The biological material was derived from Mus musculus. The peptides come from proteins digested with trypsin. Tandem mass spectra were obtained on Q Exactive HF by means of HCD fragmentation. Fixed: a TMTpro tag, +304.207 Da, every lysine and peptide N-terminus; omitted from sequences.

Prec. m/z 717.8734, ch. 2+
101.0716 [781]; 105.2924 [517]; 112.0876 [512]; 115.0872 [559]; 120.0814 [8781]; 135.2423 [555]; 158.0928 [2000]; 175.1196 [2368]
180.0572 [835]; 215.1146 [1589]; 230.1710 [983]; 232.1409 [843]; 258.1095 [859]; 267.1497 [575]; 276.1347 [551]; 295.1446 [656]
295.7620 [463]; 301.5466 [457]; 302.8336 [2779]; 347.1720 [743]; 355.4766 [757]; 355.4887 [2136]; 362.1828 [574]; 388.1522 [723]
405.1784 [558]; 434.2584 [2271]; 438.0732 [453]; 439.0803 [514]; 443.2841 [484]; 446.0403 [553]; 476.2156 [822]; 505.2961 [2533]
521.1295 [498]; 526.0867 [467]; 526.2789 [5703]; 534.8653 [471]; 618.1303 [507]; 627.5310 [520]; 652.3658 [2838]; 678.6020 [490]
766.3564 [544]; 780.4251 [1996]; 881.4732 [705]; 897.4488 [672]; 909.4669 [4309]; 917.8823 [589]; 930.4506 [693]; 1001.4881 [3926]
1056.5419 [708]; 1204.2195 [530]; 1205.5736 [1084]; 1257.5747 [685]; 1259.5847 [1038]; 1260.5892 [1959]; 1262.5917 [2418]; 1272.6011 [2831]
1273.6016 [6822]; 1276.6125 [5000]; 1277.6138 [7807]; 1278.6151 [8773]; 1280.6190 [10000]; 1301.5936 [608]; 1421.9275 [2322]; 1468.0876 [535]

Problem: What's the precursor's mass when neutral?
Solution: That works out to 1433.732 Da: (m/z − 1.00728) × 2.

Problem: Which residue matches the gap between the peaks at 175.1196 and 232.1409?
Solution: Subtraction gives 57.0213, which matches the residue mass of glycine (G) (57.0215).

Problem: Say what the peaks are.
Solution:
- 120.0814: F immonium
- 526.2789: y4+
- 909.4669: b5+
- 1001.4881: y8+
- 652.3658: b3+
- 505.2961: b2+
- 175.1196: y1+
- 434.2584: b1+
- 158.0928: y1-NH3+
- 780.4251: b4+
- 215.1146: y2-NH3+
- 232.1409: y2+
- 476.2156: int(AFQE)
- 101.0716: Q immonium
- 347.1720: int(AFQ)
- 1056.5419: b6+
- 881.4732: a5+
- 930.4506: y7+
- 362.1828: y3-NH3+
- 405.1784: int(FQE)
- 766.3564: y6-NH3+
- 112.0876: R-NH3 immonium

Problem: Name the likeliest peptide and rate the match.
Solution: EAFQEFFGR
Estimated confidence: 0.99
Alternatives: none

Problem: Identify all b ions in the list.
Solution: b1, b2, b3, b4, b5 and b6.